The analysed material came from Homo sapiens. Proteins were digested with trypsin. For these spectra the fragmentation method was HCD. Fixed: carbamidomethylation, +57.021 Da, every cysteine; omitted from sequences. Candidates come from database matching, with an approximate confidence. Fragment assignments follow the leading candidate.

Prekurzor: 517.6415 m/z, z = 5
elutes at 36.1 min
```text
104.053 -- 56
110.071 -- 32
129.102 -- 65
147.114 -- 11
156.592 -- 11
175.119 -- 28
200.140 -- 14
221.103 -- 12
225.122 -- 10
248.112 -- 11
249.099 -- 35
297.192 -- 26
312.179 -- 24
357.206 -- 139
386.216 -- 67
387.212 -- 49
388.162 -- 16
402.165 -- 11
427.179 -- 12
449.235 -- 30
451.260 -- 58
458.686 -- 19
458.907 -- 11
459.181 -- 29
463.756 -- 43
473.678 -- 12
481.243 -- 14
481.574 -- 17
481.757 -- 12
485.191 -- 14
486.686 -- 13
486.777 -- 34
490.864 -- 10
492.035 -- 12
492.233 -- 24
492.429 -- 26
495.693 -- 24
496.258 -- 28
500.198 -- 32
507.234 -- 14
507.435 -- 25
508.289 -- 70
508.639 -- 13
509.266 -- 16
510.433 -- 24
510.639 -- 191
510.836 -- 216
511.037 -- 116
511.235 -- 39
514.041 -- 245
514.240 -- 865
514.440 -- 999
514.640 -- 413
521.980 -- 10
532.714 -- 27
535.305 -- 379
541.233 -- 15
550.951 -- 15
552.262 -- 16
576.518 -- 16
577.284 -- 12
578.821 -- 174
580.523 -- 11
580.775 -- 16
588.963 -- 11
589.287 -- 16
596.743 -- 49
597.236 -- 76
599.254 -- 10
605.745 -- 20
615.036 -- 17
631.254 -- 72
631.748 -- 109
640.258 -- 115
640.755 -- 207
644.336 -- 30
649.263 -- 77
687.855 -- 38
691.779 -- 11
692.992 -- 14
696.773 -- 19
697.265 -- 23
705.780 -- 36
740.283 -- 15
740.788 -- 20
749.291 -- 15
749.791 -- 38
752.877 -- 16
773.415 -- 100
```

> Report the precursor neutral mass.
By the relation M = (m/z − 1.00728) × 5, M is 2583.171 Da.

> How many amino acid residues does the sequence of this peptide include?
Its length is 22 residues.

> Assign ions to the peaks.
m/z 175.119: y1 +R
m/z 312.179: y2 +H
m/z 156.592: y2++
m/z 449.235: y3 +H
m/z 225.122: y3++
m/z 773.415: y6 +PVQ
m/z 387.212: y6++
m/z 451.260: y7++ +K
m/z 486.777: y8++ +A
m/z 535.305: y9++ +P
m/z 357.206: y9+++
m/z 578.821: y10++ +S
m/z 386.216: y10+++
m/z 644.336: y11++ +M
m/z 687.855: y12++ +S
m/z 458.907: y12+++
m/z 550.951: y14+++ +FE
m/z 588.963: y15+++ +N
m/z 492.035: y21^5
m/z 541.233: b9++
m/z 605.745: b10++ +E
m/z 649.263: b11++ +S
m/z 248.112: b2-H2O
m/z 249.099: b2-NH3
m/z 458.686: b8-H2O++
m/z 459.181: b8-NH3++
m/z 532.714: b9-NH3++
m/z 596.743: b10-H2O++
m/z 597.236: b10-NH3++
m/z 640.258: b11-H2O++
m/z 640.755: b11-NH3++
m/z 705.780: b12-H2O++
m/z 749.291: b13-H2O++
m/z 749.791: b13-NH3++
m/z 514.041: precursor-H2O^5
m/z 514.240: precursor-NH3^5
m/z 200.140: internal-AK
m/z 297.192: internal-PAK
m/z 104.053: imm M
m/z 110.071: imm H
m/z 492.233: y21^5 M+1
m/z 492.429: y21^5 M+2
m/z 514.440: precursor-NH3^5 M+1
m/z 514.640: precursor-NH3^5 M+2

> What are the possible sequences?
QHNESSHNFESMSPAKPVQHHR
Confidence: 0.99
Lower-ranked matches: n/a